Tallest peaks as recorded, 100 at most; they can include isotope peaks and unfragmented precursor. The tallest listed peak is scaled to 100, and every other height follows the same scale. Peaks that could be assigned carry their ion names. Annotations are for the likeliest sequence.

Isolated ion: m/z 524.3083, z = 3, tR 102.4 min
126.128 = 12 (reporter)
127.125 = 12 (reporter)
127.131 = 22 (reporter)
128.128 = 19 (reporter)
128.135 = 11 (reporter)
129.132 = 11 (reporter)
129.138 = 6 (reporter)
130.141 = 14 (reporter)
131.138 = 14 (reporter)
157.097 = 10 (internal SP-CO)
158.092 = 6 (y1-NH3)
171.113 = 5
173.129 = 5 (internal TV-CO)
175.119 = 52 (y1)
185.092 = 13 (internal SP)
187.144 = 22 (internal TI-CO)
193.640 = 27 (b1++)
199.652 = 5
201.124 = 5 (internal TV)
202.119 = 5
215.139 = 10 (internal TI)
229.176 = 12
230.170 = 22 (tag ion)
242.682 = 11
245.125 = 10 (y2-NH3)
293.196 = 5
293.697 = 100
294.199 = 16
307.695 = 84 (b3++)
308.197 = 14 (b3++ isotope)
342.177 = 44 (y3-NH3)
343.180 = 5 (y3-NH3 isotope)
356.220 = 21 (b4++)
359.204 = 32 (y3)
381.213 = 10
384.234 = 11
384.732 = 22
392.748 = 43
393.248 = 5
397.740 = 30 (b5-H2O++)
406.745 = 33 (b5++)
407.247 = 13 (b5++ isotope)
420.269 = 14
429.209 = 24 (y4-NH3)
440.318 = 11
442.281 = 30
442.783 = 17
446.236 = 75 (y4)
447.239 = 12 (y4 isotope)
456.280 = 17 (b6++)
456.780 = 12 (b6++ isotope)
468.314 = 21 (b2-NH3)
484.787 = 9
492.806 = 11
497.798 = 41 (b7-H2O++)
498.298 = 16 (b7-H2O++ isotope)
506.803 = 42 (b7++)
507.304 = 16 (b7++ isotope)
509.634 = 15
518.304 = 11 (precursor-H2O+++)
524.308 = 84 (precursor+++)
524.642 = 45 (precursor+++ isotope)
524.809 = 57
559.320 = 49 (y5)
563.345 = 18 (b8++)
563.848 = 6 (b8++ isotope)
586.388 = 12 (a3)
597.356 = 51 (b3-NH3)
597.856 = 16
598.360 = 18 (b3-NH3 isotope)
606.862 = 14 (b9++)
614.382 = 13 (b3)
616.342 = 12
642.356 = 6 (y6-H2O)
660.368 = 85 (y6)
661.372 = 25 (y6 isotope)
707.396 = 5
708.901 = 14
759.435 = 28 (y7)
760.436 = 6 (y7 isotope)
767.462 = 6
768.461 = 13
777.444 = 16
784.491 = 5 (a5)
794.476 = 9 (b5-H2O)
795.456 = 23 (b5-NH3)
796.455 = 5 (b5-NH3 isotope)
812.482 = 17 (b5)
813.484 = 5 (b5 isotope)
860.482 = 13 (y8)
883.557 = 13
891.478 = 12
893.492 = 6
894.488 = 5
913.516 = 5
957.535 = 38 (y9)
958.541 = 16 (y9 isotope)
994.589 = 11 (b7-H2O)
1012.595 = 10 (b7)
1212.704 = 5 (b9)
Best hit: (+229.16)-RVEPTVTISPSR (very strong, 99%)
Theoretical neutral mass: 1569.9041 Da
Mass error: -0.7 ppm
Share of listed intensity explained: 73%
Cleavages seen: 9 of 11
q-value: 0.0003
Precursor neutral mass: 1569.903 Da
Stretches of unproven order: V2-E3, P10-S11

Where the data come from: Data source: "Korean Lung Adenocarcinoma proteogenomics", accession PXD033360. Material from Homo sapiens was analysed. Conditions of this sample: material: lung tissue; clinical group: never-smoker lung adenocarcinoma without EGFR or ALK alteration; extract: tryptic peptides, high-pH reversed-phase fraction, global proteome; fraction: 14. Proteins were subjected to digestion with trypsin. Measured on Q Exactive (HCD).